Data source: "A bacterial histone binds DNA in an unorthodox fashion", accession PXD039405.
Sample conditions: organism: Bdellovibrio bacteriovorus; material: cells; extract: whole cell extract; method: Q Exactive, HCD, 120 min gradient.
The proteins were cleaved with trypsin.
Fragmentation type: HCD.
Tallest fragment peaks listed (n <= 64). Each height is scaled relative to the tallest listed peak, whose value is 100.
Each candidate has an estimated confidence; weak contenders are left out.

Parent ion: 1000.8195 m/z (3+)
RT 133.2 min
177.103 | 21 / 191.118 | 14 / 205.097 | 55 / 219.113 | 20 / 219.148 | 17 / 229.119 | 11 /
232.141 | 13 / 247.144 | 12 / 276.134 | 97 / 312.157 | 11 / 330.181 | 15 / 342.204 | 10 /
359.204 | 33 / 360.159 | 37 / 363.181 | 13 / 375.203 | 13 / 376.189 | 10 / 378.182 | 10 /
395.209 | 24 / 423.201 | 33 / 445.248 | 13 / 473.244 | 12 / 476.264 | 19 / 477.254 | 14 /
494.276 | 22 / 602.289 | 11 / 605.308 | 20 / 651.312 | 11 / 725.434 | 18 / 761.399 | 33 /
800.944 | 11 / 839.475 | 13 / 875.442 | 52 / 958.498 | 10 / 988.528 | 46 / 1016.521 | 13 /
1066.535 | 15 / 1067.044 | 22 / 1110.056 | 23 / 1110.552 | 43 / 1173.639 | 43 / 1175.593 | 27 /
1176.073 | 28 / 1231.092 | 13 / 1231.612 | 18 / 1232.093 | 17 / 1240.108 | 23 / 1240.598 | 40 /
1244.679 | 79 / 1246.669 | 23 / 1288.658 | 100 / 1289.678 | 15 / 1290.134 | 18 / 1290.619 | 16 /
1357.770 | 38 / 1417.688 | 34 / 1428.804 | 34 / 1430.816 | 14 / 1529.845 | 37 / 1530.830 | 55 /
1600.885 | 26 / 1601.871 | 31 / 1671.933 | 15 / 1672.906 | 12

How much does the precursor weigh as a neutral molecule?
M = (m/z − 1.00728) × 3 = 2999.437 Da.

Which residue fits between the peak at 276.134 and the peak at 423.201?
With a residue mass of 147.068, phenylalanine (F) matches the gap of 147.067.

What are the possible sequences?
GFAFVEMSTDDEAATAIAK[Carbamidomethyl]LNGVELMGR
Conf.: 90%

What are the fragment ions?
{"232.141": "y2", "363.181": "y3", "476.264": "y4", "605.308": "y5", "761.399": "y7", "875.442": "y8", "988.528": "y9", "1173.639": "y10", "1244.679": "y11", "1357.770": "y12", "1428.804": "y13", "1529.845": "y14", "1600.885": "y15", "800.944": "y15++", "1671.933": "y16", "958.498": "y18++", "1066.535": "y20++", "1110.056": "y21++", "1240.108": "y23++", "205.097": "b2", "276.134": "b3", "423.201": "b4", "651.312": "b6", "1231.092": "y23-H2O++", "177.103": "a2", "395.209": "a4", "191.118": "int FA-CO", "219.113": "int FA", "219.148": "int FV-CO", "229.119": "int VE", "247.144": "int FV", "342.204": "int VEL", "360.159": "int VEM", "376.189": "int FVE", "473.244": "int VELM", "1067.044": "y20++ M+1", "1110.552": "y21++ M+1"}

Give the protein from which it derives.
RNA-binding protein (B9G79_11775, A0A1Z3N9T6, Bdellovibrio bacteriovorus), residues 45 to 72.

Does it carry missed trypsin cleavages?
There are none.